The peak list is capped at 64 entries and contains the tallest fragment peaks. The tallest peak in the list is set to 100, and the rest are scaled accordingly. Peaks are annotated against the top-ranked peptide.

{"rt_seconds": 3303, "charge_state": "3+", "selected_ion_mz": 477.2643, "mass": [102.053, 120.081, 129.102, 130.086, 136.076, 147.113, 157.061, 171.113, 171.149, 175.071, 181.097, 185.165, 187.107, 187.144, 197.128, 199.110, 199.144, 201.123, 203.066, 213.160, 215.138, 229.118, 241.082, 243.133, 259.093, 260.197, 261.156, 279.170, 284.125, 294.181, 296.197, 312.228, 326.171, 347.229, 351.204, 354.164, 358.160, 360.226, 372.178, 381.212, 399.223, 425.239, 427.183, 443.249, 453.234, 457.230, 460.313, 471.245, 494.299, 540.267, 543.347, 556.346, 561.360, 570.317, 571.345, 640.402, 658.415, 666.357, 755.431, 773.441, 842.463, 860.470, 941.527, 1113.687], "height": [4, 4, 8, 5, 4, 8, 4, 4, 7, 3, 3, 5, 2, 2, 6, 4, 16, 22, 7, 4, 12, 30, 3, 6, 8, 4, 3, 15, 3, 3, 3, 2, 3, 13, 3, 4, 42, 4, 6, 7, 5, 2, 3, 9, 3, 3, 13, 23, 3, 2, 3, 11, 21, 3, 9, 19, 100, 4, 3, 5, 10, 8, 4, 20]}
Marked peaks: y(6) at 658.415; b(3) at 358.160; b(2) at 229.118; b(4) at 471.245; a(2) at 201.123; y(5) at 561.360; y(6)-H2O at 640.402; y(4) at 460.313; y(3) at 347.229; int. TL at 215.138; y(8)-H2O at 842.463; a(4) at 443.249; y(8) at 860.470; y(1) at 147.113; y(1)-H2O at 129.102; int. EE at 259.093; int. SD at 203.066; int. EI at 243.133; int. TL-H2O at 197.128; int. EEI at 372.178; int. PTLS at 399.223; int. IV-CO at 185.165; y(7) at 773.441; y(1)-NH3 at 130.086; y(2) at 260.197; int. EEI-H2O at 354.164; int. IV at 213.160; int. PT at 199.110; y(9)-H2O at 941.527; int. PT-CO at 171.113; int. PT-H2O at 181.097; y(7)-H2O at 755.431; int. EE-H2O at 241.082; b(5) at 570.317; int. SD-CO at 175.071; y(5)-H2O at 543.347; b(4)-H2O at 453.234; int. TL-CO at 187.144; int. VS at 187.107
Interpretation: VEEIVSDPTLSLK
P(correct): 0.99
Modified residues: none; Formula: C63H108N14O23; Theoretical neutral mass: 1428.7712 Da; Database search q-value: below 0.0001; From protein: non-chaperonin molecular chaperone ATPase (SMACR_04972, A0A8S8ZGD3); Protein's organism: Sordaria macrospora; Order not fixed by the main ion series: V1-E2

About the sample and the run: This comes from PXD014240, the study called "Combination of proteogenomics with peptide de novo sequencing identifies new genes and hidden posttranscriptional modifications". The sample was prepared from Sordaria macrospora. Sample details: strain: R19027 (wild type); genotype: wild type; genome: PRJNA391581; material: mycelium; time: 7 days; medium: BMM liquid medium; method: trypsin digestion, pH 8. Peptides were produced with trypsin as the protease.